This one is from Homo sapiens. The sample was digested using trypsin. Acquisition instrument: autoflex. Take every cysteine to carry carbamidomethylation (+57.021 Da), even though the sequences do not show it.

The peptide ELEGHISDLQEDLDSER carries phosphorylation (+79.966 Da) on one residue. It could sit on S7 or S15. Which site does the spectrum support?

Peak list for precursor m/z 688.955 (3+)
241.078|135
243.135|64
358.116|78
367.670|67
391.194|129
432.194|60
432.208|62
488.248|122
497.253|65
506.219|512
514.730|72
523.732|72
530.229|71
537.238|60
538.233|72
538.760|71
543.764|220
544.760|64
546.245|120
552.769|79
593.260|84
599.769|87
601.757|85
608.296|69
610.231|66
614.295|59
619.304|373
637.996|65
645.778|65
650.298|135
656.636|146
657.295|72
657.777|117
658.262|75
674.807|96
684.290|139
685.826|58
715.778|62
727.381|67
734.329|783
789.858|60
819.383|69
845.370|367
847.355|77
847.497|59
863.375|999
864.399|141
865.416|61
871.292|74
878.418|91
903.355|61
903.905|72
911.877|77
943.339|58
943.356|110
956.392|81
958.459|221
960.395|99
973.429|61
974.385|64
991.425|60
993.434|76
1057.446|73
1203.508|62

A modification at S7 accounts for y4 at 506.219, y5 at 619.304 and y6 at 734.329, whereas one at S15 does not. The residue carrying it is S7: ELEGHIS[+79.9663]DLQEDLDSER.

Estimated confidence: 99%
Annotation: {"243.135": "b2", "367.670": "y6++", "391.194": "y3", "432.194": "y7++", "506.219": "y4", "543.764": "y9-H2O++", "552.769": "y9++", "601.757": "b10++", "619.304": "y5", "674.807": "b12-H3PO4++", "734.329": "y6", "845.370": "y7-H2O", "847.355": "y14++", "863.375": "y7", "903.355": "y15-NH3++", "911.877": "y15++", "943.356": "b8-H2O", "973.429": "y8-H2O", "991.425": "y8"}